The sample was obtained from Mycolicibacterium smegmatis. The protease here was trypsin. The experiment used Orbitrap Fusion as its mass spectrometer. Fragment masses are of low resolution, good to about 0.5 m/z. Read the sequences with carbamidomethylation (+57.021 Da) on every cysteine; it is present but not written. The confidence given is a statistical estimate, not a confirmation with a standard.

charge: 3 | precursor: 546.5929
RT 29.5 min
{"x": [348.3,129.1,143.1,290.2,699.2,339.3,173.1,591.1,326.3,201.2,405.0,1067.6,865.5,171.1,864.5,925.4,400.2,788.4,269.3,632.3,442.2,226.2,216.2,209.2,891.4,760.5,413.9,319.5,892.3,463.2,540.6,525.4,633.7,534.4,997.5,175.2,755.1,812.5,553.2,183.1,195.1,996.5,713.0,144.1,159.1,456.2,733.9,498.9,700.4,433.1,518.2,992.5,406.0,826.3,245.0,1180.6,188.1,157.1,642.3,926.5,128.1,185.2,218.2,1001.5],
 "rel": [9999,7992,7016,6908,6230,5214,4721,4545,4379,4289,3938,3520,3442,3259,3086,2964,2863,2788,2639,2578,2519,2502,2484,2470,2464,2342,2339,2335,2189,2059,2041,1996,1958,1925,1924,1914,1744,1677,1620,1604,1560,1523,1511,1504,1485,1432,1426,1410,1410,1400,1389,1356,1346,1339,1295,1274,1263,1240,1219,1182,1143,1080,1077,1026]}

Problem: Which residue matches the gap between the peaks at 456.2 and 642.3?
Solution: A difference of 186.1 is observed; it matches tryptophan (W), residue mass 186.1.

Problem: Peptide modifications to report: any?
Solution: No.

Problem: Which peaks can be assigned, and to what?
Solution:
y3++ +GHK 171.1
y4+ +D 456.2
y5+ +W 642.3
y6+ +G 699.2
y7+ +I 812.5
b3+ +HYV 400.2
b4++ +H 269.3
b6++ +TG 348.3
b7+ +M 826.3
b9+ +IG 996.5
b9++ 498.9
y1-H2O+ 129.1
b7-H2O++ 405.0
b7++ or y11+++ 413.9
precursor-H2O+++ 540.6
imm. W 159.1
y6+ iso1 700.4

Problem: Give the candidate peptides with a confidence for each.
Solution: HYVHTGMIGWDGHK
Confidence: 99%
Alternative assignments: none

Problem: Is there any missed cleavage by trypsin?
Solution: None present.

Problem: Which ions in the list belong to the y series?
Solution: y3, y4, y5, y6 and y7.

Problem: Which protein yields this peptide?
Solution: L-cysteine:1D-myo-inositol 2-amino-2-deoxy-alpha-D-glucopyranoside ligase (mshC, A0QZY0), residues 276 to 289.

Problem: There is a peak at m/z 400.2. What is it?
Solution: The signal at m/z 400.2 corresponds to b3+, namely the first 3 residues (HYV), charge 1+.